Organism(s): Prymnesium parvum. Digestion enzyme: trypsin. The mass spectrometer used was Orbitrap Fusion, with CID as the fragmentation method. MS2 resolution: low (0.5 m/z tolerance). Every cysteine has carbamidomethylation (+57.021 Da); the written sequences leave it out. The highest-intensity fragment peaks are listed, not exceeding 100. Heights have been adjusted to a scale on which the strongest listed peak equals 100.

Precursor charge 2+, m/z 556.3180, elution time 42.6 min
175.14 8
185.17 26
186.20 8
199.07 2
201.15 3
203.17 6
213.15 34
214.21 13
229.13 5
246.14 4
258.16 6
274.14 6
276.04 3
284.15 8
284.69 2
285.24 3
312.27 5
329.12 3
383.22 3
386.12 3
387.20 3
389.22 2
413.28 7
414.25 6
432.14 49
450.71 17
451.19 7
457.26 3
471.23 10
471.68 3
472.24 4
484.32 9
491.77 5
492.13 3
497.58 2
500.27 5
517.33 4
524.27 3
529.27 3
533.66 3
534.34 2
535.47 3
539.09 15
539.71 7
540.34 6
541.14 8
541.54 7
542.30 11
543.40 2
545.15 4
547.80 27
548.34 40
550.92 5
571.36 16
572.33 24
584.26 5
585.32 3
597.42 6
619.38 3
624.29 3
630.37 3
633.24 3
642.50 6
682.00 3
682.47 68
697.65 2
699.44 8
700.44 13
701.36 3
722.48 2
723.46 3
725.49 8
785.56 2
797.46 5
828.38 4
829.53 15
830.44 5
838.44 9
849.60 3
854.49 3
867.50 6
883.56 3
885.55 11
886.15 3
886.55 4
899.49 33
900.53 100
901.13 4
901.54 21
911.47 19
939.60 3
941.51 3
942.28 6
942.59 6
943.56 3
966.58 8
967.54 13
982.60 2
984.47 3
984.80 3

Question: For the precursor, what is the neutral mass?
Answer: Applying (m/z − 1.00728) × 2 yields 1110.621 Da.

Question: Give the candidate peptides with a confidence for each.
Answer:
1. LVAEQPEVVK - 0.99

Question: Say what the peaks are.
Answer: 682.47 -> y6-NH3; 213.15 -> b2; 899.49 -> y8; 185.17 -> a2; 450.71 -> y8^2; 571.36 -> y5; 838.44 -> a8; 541.14 -> b5; 699.44 -> y6; 284.15 -> b3; 413.28 -> b4; 828.38 -> y7; 246.14 -> y2; 524.27 -> b5-NH3

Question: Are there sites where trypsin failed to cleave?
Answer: The peptide contains none.

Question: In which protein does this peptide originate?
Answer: Serine--tRNA ligase (AB1Y20_013213, A0AB34IL21), residues 56 to 65.

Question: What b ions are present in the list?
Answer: b2, b3, b4 and b5.